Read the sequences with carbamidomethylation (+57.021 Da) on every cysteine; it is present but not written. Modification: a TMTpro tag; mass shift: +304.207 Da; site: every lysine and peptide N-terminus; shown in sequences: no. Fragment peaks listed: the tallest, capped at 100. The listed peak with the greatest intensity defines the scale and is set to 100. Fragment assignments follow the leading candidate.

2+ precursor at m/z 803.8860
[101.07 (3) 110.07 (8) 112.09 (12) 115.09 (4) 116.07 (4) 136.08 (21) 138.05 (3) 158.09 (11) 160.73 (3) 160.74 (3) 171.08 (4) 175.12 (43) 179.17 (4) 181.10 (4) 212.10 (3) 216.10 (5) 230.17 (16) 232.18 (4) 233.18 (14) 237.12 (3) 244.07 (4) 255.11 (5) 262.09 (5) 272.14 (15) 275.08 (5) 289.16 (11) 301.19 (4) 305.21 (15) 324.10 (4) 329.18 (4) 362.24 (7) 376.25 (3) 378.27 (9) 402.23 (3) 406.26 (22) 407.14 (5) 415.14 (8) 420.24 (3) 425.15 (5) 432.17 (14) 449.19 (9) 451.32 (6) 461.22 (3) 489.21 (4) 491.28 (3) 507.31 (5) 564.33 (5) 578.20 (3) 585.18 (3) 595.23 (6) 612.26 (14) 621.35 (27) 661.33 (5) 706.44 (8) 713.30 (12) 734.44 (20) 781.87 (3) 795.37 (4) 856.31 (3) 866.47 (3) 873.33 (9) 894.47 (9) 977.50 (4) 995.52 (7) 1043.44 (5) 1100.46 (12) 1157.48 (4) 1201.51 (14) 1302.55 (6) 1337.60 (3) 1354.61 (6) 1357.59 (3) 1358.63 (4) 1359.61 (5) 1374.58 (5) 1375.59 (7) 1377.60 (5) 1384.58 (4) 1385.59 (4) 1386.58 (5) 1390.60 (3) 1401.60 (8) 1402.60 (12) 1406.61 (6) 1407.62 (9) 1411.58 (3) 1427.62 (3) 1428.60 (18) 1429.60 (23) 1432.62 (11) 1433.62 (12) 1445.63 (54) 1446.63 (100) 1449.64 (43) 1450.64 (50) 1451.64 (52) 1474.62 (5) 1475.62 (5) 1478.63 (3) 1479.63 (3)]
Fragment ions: 175.12 y1; 289.16 y2; 449.19 y3; 612.26 y4; 713.30 y5; 873.33 y6; 1043.44 y8; 1100.46 y9; 1201.51 y10; 406.26 b1; 507.31 b2; 564.33 b3; 621.35 b4; 734.44 b5; 894.47 b6; 995.52 b7; 158.09 y1-NH3; 272.14 y2-NH3; 432.17 y3-NH3; 595.23 y4-NH3; 856.31 y6-NH3; 977.50 b7-H2O; 378.27 a1; 706.44 a5; 866.47 a6; 795.37 precursor-NH3++; 216.10 internal TGG; 329.18 internal TGGI; 407.14 internal CTY-H2O; 425.15 internal CTY; 585.18 internal CTYC; 112.09 R-NH3 immonium; 136.08 Y immonium; 305.21 intact tag
Proposed sequence: TTGGICTYCNR
Estimated confidence: 0.99
Other contenders: none
Formula: C59[13C]7H108N18[15N]2O22S2 | Calculated monoisotopic mass: 1605.7564 Da | Precursor mass error: +0.6 ppm | Explained intensity: 37% | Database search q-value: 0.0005 | Source protein: Zinc finger protein 185 (ZNF185, O15231) | Position in protein: 624-634 | Taxon: Homo sapiens | Neutral mass: 1605.757 Da | Order not fixed by the main ion series: none

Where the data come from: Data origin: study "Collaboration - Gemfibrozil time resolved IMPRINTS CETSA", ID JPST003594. Source species: Homo sapiens. Experimental condition: strain: PC3; fraction: 8. Digestion was done with trypsin. Instrument: Q Exactive, HCD.